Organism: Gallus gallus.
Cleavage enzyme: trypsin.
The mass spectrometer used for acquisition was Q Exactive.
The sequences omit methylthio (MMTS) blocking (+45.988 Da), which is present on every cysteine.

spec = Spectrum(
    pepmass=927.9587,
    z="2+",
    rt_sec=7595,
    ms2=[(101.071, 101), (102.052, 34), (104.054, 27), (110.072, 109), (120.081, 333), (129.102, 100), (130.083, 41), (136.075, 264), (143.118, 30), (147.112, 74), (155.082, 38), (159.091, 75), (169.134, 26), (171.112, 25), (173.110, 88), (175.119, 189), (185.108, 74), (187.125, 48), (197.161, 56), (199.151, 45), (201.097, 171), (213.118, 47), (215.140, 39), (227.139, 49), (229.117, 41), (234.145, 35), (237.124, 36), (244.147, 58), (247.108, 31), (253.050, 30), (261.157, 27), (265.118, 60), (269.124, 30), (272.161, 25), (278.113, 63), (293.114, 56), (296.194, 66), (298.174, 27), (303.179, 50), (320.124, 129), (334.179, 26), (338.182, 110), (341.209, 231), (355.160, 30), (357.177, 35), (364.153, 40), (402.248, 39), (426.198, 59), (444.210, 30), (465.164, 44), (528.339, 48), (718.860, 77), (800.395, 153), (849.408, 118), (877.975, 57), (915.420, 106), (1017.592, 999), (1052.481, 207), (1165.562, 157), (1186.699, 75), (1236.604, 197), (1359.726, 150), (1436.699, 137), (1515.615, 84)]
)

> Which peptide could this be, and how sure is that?
GDFVSLALHDGYLEYR (prob. 99%)

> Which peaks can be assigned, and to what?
{"175.119": "y1", "338.182": "y2", "800.395": "y6", "915.420": "y7", "1052.481": "y8", "1165.562": "y9", "1236.604": "y10", "1436.699": "y12", "718.860": "y12^2", "320.124": "b3", "272.161": "int(SLA)", "334.179": "int(FVS)", "110.072": "imm H", "120.081": "imm F", "136.075": "imm Y"}

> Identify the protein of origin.
Agrin (AGRN, P31696), residues 1702 to 1717.

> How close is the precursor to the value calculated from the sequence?
Calc. m/z 927.9547, error +4.3 ppm.

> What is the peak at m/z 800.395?
The annotation at m/z 800.395 is y6, which stands for the last 6 residues (GYLEYR), charge 1+.